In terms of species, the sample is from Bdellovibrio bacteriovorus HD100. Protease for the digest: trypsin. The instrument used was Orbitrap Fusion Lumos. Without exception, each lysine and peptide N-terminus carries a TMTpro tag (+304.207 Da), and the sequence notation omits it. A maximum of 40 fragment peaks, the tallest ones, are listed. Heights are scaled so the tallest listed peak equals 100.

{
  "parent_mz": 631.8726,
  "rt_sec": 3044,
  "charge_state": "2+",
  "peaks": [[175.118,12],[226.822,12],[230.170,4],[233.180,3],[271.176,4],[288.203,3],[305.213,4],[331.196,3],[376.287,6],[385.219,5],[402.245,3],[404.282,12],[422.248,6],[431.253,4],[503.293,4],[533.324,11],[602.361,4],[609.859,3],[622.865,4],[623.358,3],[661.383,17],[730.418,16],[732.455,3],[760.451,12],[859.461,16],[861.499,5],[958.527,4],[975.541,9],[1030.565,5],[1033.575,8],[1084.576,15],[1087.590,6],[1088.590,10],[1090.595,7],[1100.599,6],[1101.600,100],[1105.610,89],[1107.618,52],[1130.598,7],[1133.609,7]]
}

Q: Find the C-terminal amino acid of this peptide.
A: R, that is, arginine.

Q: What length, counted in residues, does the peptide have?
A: The peptide has 8 residues.

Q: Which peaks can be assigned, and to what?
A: y1 = 175.118 | y2 = 288.203 | y3 = 402.245 | y4 = 503.293 | y5 = 602.361 | y6 = 730.418 | y7 = 859.461 | b1 = 404.282 | b2 = 533.324 | b3 = 661.383 | b4 = 760.451 | b5 = 861.499 | b6 = 975.541 | y2-NH3 = 271.176 | y3-NH3 = 385.219 | a1 = 376.287 | a4 = 732.455 | parent-H2O^2 = 622.865 | parent-NH3^2 = 623.358 | whole tag = 305.213

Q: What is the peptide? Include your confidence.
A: VEQVTNLR (secure)